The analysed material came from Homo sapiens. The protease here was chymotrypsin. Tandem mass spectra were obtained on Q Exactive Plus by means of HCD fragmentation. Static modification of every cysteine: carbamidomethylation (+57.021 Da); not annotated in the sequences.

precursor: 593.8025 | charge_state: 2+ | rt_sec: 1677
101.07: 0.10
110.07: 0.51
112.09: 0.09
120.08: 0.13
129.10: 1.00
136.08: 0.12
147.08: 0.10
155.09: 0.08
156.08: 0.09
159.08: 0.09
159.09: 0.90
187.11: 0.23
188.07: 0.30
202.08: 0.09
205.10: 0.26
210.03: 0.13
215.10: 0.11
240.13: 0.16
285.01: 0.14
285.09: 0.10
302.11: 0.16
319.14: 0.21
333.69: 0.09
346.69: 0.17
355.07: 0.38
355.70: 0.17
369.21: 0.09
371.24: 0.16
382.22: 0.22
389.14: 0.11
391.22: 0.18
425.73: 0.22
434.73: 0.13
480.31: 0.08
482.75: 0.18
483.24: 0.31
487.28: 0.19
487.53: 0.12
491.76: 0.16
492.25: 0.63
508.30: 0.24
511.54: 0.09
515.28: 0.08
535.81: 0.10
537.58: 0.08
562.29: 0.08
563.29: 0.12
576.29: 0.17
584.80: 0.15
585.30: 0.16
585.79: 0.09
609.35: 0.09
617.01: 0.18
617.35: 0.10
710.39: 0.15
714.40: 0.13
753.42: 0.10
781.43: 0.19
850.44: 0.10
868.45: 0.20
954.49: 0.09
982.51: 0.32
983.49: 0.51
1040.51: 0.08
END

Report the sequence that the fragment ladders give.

The precursor has m/z 593.8025 and charge 2+, which gives a neutral mass of 1185.590 Da.

Beginning at a proton (1.007), read the b ions from the N-terminus:
b ion 371.24: +370.23 = a stretch that the mass alone does not identify
b ion 508.30: +137.06 = H
b ion 609.35: +101.05 = T
b ion 710.39: +101.04 = T
b ion 781.43: +71.04 = A
b ion 868.45: +87.02 = S
b ion 982.51: +114.06 = N
Step from the final b ion to the whole peptide (MH+ - H2O): 186.08 = W

Reading, N- to C-terminus: [gap 370.23]HTTASNW (unresolved stretches are given as masses).

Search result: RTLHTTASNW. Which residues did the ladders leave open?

370.23 = RTL (calculated 370.233)
Peptide mass: 1185.589 Da (calculated).

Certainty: 0.99
Assigned peaks:
205.10	y1 +W
319.14	y2 +N
371.24	b3 +RTL
508.30	b4 +H
609.35	b5 +T
710.39	b6 +T
355.70	b6^2
781.43	b7 +A
391.22	b7^2
868.45	b8 +S
434.73	b8^2
982.51	b9 +N
491.76	b9^2
302.11	y2-17
389.14	y3-17
346.69	b6-18^2
382.22	b7-18^2
850.44	b8-18
425.73	b8-18^2
482.75	b9-18^2
483.24	b9-17^2
480.31	a4
584.80	prec-18^2
202.08	int SN
110.07	imm(H)
112.09	imm(R-17)
159.09	imm(W)
585.30	prec-18^2+i